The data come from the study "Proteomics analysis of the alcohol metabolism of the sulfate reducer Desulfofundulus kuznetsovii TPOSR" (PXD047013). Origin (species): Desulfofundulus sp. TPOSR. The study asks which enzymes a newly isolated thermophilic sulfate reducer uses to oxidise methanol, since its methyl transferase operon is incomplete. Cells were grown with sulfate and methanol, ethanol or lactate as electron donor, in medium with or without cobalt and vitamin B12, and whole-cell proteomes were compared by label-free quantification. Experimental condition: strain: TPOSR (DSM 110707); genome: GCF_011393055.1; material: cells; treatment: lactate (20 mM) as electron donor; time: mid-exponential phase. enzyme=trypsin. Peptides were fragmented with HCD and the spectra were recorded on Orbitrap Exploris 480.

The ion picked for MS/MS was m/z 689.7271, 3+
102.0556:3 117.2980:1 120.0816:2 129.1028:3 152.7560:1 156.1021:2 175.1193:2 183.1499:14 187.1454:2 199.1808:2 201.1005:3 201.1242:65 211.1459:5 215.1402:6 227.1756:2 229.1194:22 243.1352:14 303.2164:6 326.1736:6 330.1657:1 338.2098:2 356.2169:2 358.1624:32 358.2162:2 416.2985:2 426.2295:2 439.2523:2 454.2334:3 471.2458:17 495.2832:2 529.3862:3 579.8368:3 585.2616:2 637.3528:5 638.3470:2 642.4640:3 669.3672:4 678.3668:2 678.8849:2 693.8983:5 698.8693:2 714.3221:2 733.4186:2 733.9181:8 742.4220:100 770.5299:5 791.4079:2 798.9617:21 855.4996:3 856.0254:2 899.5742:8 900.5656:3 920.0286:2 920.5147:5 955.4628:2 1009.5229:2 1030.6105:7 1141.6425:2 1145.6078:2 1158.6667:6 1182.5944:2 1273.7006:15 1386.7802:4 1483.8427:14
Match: DIELIPIDQMEQLLIRK, 99%
Mods: none | Formula: C92H159N23O28S | Precursor error: +7.2 ppm | Intensity explained: 88% | Source protein: PAS domain S-box-containing protein (SAMN02745219_00425, A0A1M6BKA0) | Measured neutral mass: 2066.159 Da | Order not shown by the fragments: D1-I2, R16-K17
Fragment matches: Imm-E at 102.0556, y1-H2O at 129.1028, IP-CO internal at 183.1499, LI-CO internal at 199.1808, a2 at 201.1242, IP internal at 211.1459, IE-CO internal at 215.1402, LI internal at 227.1756, b2 at 229.1194, IE internal at 243.1352, y2 at 303.2164, PID internal at 326.1736, a3 at 330.1657, IEL-H2O internal at 338.2098, IEL internal at 356.2169, b3 at 358.1624, y3 at 416.2985, PIDQ internal at 454.2334, b4 at 471.2458, y4 at 529.3862, y9++ at 579.8368, y10++ at 637.3528, y5 at 642.4640, y11++ at 693.8983, y12-H2O++ at 733.4186, y12-NH3++ at 733.9181, y12++ at 742.4220, y6 at 770.5299, y13++ at 798.9617, y14++ at 855.4996, y7 at 899.5742, y15++ at 920.0286, y8 at 1030.6105, y9-NH3 at 1141.6425, y9 at 1158.6667, y10 at 1273.7006, y11 at 1386.7802, y12 at 1483.8427